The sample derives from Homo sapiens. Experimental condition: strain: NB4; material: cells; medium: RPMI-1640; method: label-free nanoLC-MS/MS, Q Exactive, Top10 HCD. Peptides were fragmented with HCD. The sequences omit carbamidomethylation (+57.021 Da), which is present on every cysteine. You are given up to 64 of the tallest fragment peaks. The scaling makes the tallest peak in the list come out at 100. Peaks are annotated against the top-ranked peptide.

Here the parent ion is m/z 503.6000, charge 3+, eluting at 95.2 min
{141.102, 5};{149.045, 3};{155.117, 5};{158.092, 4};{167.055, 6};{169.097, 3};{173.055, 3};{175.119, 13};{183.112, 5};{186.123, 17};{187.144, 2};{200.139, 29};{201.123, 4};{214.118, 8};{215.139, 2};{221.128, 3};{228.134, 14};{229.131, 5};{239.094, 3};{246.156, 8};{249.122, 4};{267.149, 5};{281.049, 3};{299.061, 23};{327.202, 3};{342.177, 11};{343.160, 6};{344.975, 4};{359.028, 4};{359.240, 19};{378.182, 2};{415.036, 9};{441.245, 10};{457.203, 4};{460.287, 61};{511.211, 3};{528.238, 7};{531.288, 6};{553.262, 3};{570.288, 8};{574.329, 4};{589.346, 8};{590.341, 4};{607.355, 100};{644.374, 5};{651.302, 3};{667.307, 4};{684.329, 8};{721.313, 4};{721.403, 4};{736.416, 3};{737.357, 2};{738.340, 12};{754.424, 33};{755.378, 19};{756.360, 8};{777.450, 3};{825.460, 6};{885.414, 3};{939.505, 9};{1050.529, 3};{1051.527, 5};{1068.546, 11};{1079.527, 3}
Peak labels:
- y1-NH3, 158.092
- y1, 175.119
- int(NV-CO), 186.123
- int(TL-CO), 187.144
- a2, 200.139
- int(NV), 214.118
- int(TL), 215.139
- int(FT-CO), 221.128
- b2, 228.134
- y2-NH3, 229.131
- y2, 246.156
- int(FT), 249.122
- int(INV), 327.202
- b3, 342.177
- int(NVE), 343.160
- y3, 359.240
- b4, 441.245
- int(NVEN), 457.203
- y4, 460.287
- b5-NH3, 553.262
- b5, 570.288
- y5-H2O, 589.346
- y5, 607.355
- b6-NH3, 667.307
- b6, 684.329
- y6-H2O, 736.416
- b7-H2O, 737.357
- b7-NH3, 738.340
- y6, 754.424
- y7, 825.460
- b8-NH3, 885.414
- y8, 939.505
- y9-H2O, 1050.529
- y9-NH3, 1051.527
- y9, 1068.546
Call: NINVENAFFTLAR
Match probability: 0.99
Could also be: -
Modifications: none | Elemental formula: C68H105N19O20 | Monoisotopic mass: 1507.7783 Da | Mass error: -0.1 ppm | Matched intensity: 73% | Bond coverage: 11 of 12 | Protein: Ras-related protein Rab-8A (RAB8A, P61006) | Location: 155-167 | Observed mass: 1507.778 Da | Order taken from the database: N1-I2